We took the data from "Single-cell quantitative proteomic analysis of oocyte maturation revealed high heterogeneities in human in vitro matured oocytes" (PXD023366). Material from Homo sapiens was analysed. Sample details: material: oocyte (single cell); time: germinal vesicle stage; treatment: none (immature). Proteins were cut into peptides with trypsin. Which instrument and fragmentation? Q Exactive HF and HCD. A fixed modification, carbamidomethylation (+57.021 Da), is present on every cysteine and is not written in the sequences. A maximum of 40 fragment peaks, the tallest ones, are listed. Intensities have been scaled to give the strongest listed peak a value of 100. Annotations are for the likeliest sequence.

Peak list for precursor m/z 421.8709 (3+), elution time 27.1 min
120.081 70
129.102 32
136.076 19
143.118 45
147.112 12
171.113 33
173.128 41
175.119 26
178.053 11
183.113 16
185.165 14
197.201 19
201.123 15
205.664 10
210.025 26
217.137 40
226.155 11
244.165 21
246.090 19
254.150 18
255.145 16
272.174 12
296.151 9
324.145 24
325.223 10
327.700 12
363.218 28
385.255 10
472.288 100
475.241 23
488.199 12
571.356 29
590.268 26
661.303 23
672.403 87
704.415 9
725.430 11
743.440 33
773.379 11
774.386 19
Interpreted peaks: 175.119 (y1+), 475.241 (y3+), 590.268 (y4+), 661.303 (y5+), 774.386 (y6+), 217.137 (a2+), 136.076 (immonium Y)
Top hit: MIMNLADYHR 0.99
Mods: none; Elemental formula: C54H86N16O15S2; Theoretical neutral mass: 1262.5900 Da; Error: +0.7 ppm; Share of listed intensity explained: 18%; Bond coverage: 5 of 9; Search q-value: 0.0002; From protein: KH domain-containing protein 3 (KHDC3L, Q587J8); Taxon: Homo sapiens; Neutral mass: 1262.591 Da